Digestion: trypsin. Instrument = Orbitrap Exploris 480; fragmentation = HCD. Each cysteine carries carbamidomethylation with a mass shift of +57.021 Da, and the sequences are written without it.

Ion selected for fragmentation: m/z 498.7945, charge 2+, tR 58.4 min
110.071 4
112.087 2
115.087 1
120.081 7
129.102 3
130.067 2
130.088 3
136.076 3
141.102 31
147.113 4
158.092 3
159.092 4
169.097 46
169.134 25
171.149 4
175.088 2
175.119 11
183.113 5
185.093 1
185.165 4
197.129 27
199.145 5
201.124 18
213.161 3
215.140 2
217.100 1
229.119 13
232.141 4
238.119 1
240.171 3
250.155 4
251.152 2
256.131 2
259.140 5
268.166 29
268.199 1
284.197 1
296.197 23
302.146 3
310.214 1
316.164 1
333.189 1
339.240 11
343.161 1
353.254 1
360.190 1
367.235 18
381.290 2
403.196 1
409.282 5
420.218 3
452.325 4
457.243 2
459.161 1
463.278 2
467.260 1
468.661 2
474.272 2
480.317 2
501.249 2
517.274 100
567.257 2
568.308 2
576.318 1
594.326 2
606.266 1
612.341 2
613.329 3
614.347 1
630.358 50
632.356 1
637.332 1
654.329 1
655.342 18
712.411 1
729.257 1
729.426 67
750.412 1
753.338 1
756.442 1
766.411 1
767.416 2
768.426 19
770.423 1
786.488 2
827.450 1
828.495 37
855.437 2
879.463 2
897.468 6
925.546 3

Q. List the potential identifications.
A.
- APVVLPSASR [99%]

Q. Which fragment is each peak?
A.
112.087 → imm. R-NH3
141.102 → a2
158.092 → y1-NH3
169.097 → b2
169.134 → int. PV-CO
171.149 → int. VV-CO
175.119 → y1
185.093 → int. PS
185.165 → int. VL-CO
197.129 → int. PV
199.145 → int. VV
213.161 → int. VL
238.119 → int. PSA-H2O
240.171 → a3
250.155 → b3-H2O
256.131 → int. PSA
259.140 → y5++
268.166 → b3
296.197 → int. PVV
310.214 → int. VLP
316.164 → y3-NH3
333.189 → y3
339.240 → a4
343.161 → int. PSAS
367.235 → b4
403.196 → y4-NH3
409.282 → int. PVVL
420.218 → y4
452.325 → a5
463.278 → y9++
480.317 → b5
517.274 → y5
612.341 → y6-H2O
613.329 → y6-NH3
630.358 → y6
729.426 → y7
828.495 → y8
925.546 → y9